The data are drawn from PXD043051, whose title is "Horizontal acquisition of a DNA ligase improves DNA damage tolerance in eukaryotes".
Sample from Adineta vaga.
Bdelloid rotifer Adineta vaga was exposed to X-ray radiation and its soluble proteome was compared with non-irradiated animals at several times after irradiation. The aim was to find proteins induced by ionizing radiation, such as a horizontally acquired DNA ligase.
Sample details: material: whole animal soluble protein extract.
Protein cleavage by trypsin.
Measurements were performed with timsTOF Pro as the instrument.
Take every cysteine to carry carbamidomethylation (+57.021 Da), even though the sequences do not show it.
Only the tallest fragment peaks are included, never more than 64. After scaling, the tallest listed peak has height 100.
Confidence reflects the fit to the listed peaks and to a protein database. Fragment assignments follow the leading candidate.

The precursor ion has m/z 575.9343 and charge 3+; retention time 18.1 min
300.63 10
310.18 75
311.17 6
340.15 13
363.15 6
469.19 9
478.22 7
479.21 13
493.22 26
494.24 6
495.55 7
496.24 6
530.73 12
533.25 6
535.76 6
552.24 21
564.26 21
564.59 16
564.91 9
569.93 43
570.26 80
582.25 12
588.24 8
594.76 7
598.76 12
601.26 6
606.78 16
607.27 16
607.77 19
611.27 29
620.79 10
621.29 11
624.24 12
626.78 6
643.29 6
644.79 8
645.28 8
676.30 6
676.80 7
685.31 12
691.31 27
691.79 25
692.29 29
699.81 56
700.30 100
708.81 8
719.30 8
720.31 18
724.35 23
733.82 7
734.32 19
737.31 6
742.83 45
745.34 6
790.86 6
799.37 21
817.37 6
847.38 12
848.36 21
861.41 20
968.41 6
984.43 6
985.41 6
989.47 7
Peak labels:
m/z 310.18: y_2
m/z 496.24: y_4
m/z 611.27: y_5
m/z 724.35: y_6
m/z 861.41: y_7
m/z 989.47: y_8
m/z 620.79: y_10^2+
m/z 685.31: y_11^2+
m/z 742.83: y_12^2+
m/z 495.55: y_12^3+
m/z 799.37: y_13^2+
m/z 533.25: y_13^3+
m/z 737.31: b_6
m/z 708.81: b_12^2+
m/z 479.21: y_4-NH3
m/z 676.30: y_11-H2O^2+
m/z 676.80: y_11-NH3^2+
m/z 733.82: y_12-H2O^2+
m/z 734.32: y_12-NH3^2+
m/z 790.86: y_13-NH3^2+
m/z 340.15: b_3-NH3
m/z 469.19: b_4-NH3
m/z 582.25: b_5-H2O
m/z 719.30: b_6-H2O
m/z 847.38: b_7-H2O
m/z 848.36: b_7-NH3
m/z 984.43: b_8-H2O
m/z 985.41: b_8-NH3
m/z 493.22: b_8-NH3^2+
m/z 606.78: b_10-H2O^2+
m/z 607.27: b_10-NH3^2+
m/z 699.81: b_12-H2O^2+
m/z 700.30: b_12-NH3^2+
m/z 569.93: parent-H2O^3+
m/z 570.26: parent-NH3^3+
m/z 494.24: QHLD internal
m/z 607.77: b_10-NH3^2+ iso1
m/z 621.29: y_10^2+ iso1
Match: QLDENHQHLDADYK 0.99
Precursor mass error: +3.3 ppm
Explained intensity: 72%
Cleavages seen: 10 of 13
Residues the ladder does not order: N5-H6, A11-D12, Y13-K14